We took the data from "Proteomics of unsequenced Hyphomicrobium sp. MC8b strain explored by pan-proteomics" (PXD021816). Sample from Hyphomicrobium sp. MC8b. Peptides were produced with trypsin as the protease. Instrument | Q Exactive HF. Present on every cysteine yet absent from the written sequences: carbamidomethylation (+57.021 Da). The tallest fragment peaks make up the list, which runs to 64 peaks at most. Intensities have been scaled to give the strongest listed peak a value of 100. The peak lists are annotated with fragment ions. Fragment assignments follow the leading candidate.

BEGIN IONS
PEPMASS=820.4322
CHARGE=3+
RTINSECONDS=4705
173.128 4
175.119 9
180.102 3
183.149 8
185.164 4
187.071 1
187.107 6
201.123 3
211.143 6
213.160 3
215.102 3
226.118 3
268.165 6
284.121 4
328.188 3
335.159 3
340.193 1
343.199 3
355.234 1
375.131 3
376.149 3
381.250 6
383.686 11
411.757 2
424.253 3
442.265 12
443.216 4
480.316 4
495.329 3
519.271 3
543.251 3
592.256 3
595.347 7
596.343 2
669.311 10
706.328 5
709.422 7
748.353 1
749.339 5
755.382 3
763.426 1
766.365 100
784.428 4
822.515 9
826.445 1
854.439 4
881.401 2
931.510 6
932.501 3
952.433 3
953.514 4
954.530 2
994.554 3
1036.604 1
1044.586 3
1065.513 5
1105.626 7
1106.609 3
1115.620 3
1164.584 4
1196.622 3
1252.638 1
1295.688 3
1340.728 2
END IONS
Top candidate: unassigned